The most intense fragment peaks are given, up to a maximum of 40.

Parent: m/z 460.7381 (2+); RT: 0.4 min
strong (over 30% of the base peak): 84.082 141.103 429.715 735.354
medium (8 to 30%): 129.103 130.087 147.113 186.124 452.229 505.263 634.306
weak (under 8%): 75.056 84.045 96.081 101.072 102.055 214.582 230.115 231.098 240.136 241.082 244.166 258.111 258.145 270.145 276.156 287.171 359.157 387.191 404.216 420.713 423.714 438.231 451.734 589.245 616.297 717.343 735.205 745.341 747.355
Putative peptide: [+57.0215]-KTETQEK
Estimated confidence: 0.85
Also possible: another sequence or form (0.15)
Modified residues: carbamidomethylation on the N-terminus | Share of listed intensity explained: 64% | Observed mass: 919.462 Da | Residues the ladder does not order: none
Fragment assignments:
m/z 84.045: imm(E-H2O)
m/z 84.082: imm(K-NH3)
m/z 101.072: imm(Q)
m/z 102.055: imm(E)
m/z 129.103: y1-H2O
m/z 130.087: y1-NH3
m/z 147.113: y1
m/z 186.124: b1
m/z 258.145: y2-H2O
m/z 270.145: b2-NH3
m/z 276.156: y2
m/z 287.171: b2
m/z 359.157: int(ETQ)
m/z 387.191: y3-NH3
m/z 404.216: y3
m/z 451.734: p-H2O^2
m/z 452.229: p-NH3^2
m/z 505.263: y4
m/z 616.297: y5-H2O
m/z 634.306: y5
m/z 717.343: y6-H2O
m/z 735.354: y6

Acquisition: Derived from Homo sapiens. Recorded for this sample: time: 7 h; method: label-free. Digested with trypsin. Spectra were acquired by HCD fragmentation.